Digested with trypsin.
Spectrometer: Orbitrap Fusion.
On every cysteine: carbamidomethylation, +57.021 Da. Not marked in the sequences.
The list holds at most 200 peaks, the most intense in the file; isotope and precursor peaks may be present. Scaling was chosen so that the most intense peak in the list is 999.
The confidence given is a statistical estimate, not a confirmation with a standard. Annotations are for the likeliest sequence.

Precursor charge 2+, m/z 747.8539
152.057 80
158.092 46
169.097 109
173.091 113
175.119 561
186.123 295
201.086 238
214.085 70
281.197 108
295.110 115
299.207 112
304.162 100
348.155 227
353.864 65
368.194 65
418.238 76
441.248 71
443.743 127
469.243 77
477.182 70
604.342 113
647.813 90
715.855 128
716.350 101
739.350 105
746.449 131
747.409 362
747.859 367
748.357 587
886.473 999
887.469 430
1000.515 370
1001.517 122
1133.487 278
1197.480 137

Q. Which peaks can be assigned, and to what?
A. 175.12 = y1 +R | 418.24 = y3 +KD | 604.34 = y5 +SV | 886.47 = y8 +PGQ | 443.74 = y8²⁺ | 1000.52 = y9 +N | 647.81 = y11²⁺ +FM[+15.9949] | 201.09 = b2 +AE | 348.16 = b3 +F | 158.09 = y1-NH3 | 477.18 = b4-H2O | 173.09 = a2 | 715.86 = prec-CH4SO²⁺ | 295.11 = int(FM[+15.9949]) | 469.24 = int(PGQSV) | 716.35 = prec-CH4SO²⁺ isotope | 887.47 = y8 isotope | 1001.52 = y9 isotope

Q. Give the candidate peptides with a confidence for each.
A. AEFM[+15.9949]NPGQSVKDR (99%)

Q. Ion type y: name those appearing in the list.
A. y1, y3, y5, y8, y9 and y11.